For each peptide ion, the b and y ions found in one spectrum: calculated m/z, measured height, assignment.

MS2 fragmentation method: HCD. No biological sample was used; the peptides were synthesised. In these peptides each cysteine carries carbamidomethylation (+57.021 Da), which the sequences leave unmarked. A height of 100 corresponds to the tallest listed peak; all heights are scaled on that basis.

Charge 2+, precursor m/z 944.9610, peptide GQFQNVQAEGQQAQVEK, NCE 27
147.113 7 y1
186.087 28 b2
276.155 11 y2
333.156 16 b3
375.224 23 y3
461.214 8 b4
503.282 19 y4
574.320 20 y5
575.257 8 b5
674.326 34 b6
702.378 16 y6
714.857 2 y13++
778.887 6 y14++
802.384 6 b7
830.437 7 y7
852.421 12 y15++
873.421 7 b8
887.458 62 y8
1002.464 8 b9
1016.501 47 y9
1059.485 2 b10
1087.538 86 y10
1187.544 2 b11
1215.596 100 y11
1314.665 39 y12
1315.603 4 b12
1386.640 4 b13
1428.708 44 y13
1514.698 4 b14
1556.766 8 y14
1613.767 3 b15
1703.835 5 y15

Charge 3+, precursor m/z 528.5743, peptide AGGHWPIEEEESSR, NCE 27
129.066 5 b2
175.119 8 y1
186.087 1 b3
262.151 17 y2
303.643 18 b6++
304.138 7 y5++
323.146 10 b4
349.183 67 y3
360.185 12 b7++
368.659 3 y6++
424.706 18 b8++
433.180 2 y7++
478.226 94 y4
489.227 17 b9++
489.722 7 y8++
509.226 44 b5
538.249 7 y9++
553.749 5 b10++
606.278 30 b6
607.268 100 y5
631.288 3 y10++
719.362 63 b7
728.329 3 y12++
736.311 99 y6
756.839 6 y13++
848.405 41 b8
865.353 78 y7
977.448 17 b9
978.437 12 y8
1075.490 4 y9
1106.490 5 b10

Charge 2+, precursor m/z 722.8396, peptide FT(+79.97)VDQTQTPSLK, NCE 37
147.113 16 y1
260.197 16 y2
329.090 4 b2
347.229 11 y3
444.282 100 y4
545.329 30 y5
673.388 10 y6
774.436 28 y7
902.494 14 y8
1017.521 32 y9
1116.589 10 y10

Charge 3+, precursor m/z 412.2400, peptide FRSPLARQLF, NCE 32
166.086 43 y1
196.108 3 b3++
244.634 6 b4++
279.170 2 y2
304.177 17 b2
391.209 44 b3
414.746 100 b7++
478.775 81 b8++
488.262 2 b4
535.317 14 b9++
544.322 2 y9++
563.330 11 y4
601.346 12 b5
634.367 60 y5
672.383 10 b6
747.451 4 y6

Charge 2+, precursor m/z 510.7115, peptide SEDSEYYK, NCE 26
147.113 6 y1
217.082 40 b2
310.176 9 y2
332.109 9 b3
473.239 8 y3
602.282 5 y4
689.314 19 y5
804.341 100 y6
933.384 6 y7

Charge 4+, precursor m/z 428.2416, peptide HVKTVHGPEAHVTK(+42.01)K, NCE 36
147.113 24 y1
189.120 4 b5+++
237.135 100 b2
317.218 63 y2
327.700 30 y5++
351.706 19 b6++
363.219 13 y6++
365.230 3 b3
380.217 19 b7++
382.540 12 y10+++
398.544 3 b11+++
418.266 89 y3
428.743 7 b8++
465.249 3 b13+++
466.277 31 b4
476.267 15 y8++
493.264 30 b9++
504.777 29 y9++
517.334 59 y4
528.783 36 b10++
565.346 18 b5
573.307 21 y10++
597.312 7 b11++
654.393 24 y5
702.405 9 b6
725.430 18 y6
854.473 11 y7
951.526 7 y8
1008.547 11 y9
1056.558 7 b10

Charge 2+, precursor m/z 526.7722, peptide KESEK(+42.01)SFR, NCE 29
175.119 9 y1
258.145 8 b2
322.187 3 y2
345.177 3 b3
398.203 1 y6++
409.219 11 y3
474.219 3 b4
579.325 16 y4
644.325 1 b5
708.367 12 y5
731.357 3 b6
795.400 100 y6
878.425 3 b7
924.442 88 y7

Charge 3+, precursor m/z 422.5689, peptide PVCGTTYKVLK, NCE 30
147.113 83 y1
197.128 44 b2
244.184 4 y4++
260.197 55 y2
325.715 12 y5++
357.159 23 b3
359.265 41 y3
376.239 6 y6++
414.181 16 b4
426.763 6 y7++
455.274 10 y8++
487.360 45 y4
503.755 11 b9++
515.228 17 b5
535.289 100 y9++
584.823 30 y10++
616.276 10 b6
650.424 39 y5
751.471 35 y6
779.339 10 b7
852.519 22 y7
907.434 5 b8
909.540 47 y8
1069.571 15 y9

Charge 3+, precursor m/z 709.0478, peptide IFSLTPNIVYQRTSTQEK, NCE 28
147.113 3 y1
261.160 26 b2
276.155 3 y2
348.192 12 b3
404.214 2 y3
505.262 1 y4
562.324 2 b5
592.294 1 y5
620.320 2 y10++
676.862 2 y11++
693.341 1 y6
733.884 4 y12++
773.419 3 b7
782.410 99 y13++
832.934 49 y14++
849.442 2 y7
889.476 17 y15++
932.992 100 y16++
977.501 3 y8
1006.526 19 y17++
1140.564 7 y9
1239.633 6 y10
1352.717 2 y11
1563.812 3 y13